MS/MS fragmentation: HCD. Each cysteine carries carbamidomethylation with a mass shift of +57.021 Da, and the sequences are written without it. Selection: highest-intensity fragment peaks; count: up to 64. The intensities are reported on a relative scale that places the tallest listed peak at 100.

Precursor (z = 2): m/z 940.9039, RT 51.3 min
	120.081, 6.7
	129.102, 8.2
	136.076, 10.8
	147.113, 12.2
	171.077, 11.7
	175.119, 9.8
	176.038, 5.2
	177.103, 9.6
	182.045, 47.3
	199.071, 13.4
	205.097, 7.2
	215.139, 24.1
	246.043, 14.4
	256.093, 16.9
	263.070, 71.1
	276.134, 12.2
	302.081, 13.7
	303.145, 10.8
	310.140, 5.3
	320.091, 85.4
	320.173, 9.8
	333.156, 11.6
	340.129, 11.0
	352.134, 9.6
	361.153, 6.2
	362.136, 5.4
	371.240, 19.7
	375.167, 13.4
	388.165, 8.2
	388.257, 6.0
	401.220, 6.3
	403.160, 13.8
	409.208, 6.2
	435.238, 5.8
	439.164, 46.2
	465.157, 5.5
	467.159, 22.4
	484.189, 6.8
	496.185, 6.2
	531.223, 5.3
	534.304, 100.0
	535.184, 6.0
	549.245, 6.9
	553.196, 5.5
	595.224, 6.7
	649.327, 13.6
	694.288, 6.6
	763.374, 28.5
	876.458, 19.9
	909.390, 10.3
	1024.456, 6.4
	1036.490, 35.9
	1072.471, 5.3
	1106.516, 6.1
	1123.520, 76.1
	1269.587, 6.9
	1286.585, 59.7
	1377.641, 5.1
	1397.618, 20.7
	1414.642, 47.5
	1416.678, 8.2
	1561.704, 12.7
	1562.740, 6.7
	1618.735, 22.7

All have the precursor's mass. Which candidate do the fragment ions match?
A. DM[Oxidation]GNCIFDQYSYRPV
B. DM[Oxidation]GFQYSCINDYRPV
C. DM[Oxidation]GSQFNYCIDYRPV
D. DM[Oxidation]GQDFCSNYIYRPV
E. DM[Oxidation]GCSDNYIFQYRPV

Result: B, DM[Oxidation]GFQYSCINDYRPV. b and y ions that find a matching peak: 7 for A, 16 for B, 9 for C, 7 for D and 7 for E.

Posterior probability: 0.99
What each peak is: {"120.08": "F immonium", "136.08": "Y immonium", "177.10": "internal-GF-CO", "199.07": "b2-CH4SO", "205.10": "internal-GF", "215.14": "y2", "256.09": "b3-CH4SO", "263.07": "b2", "276.13": "internal-FQ", "302.08": "b3-H2O", "320.09": "b3", "320.17": "internal-YR", "333.16": "internal-GFQ", "352.13": "internal-M[Oxidation]GF", "361.15": "internal-SCI", "371.24": "y3", "388.17": "internal-CIN", "403.16": "b4-CH4SO", "439.16": "a4", "467.16": "b4", "531.22": "b5-CH4SO", "534.30": "y4", "549.25": "internal-NDYR", "595.22": "b5", "649.33": "y5", "694.29": "b6-CH4SO", "763.37": "y6", "876.46": "y7", "1036.49": "y8", "1123.52": "y9", "1286.59": "y10", "1397.62": "y11-NH3", "1414.64": "y11", "1561.70": "y12", "1618.74": "y13"}